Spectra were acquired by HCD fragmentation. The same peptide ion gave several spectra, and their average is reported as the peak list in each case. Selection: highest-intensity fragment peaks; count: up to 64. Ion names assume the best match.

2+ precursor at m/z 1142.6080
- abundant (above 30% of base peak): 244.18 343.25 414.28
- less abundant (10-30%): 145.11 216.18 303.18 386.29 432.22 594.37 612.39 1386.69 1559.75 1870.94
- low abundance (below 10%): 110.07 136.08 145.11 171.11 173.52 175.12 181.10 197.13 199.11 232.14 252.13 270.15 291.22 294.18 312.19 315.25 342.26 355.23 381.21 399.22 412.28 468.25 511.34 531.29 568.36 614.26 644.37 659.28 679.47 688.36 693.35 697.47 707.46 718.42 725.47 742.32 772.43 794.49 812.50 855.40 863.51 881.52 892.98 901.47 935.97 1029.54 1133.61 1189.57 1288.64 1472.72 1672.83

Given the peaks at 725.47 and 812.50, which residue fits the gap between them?
The gap comes to 87.03. The residue that fits is serine (S), residue mass 87.03.

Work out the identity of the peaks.
mz,ion
175.12,y1+ +R
232.14,y2+ +G
303.18,y3+ +A
432.22,y4+ +E
531.29,y5+ +V
644.37,y6+ +L
772.43,y7+ +Q
901.47,y8+ +E
1029.54,y9+ +Q
1189.57,y10+ +C(cam)
1288.64,y11+ +V
693.35,y12++ +P
1472.72,y13+ +S
1559.75,y14+ +S
1672.83,y15+ +I
1870.94,y17+ +PT
935.97,y17++
244.18,b1+ +(itraq4)-V
343.25,b2+ +V
414.28,b3+ +A
511.34,b4+ +P
612.39,b5+ +T
725.47,b6+ +I
812.50,b7+ +S
594.37,b5-H2O+
707.46,b6-H2O+
794.49,b7-H2O+
881.52,b8-H2O+
216.18,a1+
315.25,a2+
386.29,a3+
697.47,a6+
1133.61,p-H2O++
171.11,int VA
181.10,int PT-H2O
197.13,int PV
199.11,int PT
252.13,int APT-H2O
270.15,int APT
294.18,int PTI-H2O
312.19,int PTI
399.22,int PTIS
614.26,int PVC(cam)QE
742.32,int PVC(cam)QEQ
145.11,whole tag

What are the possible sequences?
(itraq4)-VVAPTISSPVC(cam)QEQLVEAGR, 0.99

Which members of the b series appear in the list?
b1, b2, b3, b4, b5, b6 and b7.

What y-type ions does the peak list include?
y1, y2, y3, y4, y5, y6, y7, y8, y9, y10, y11, y12, y13, y14, y15 and y17.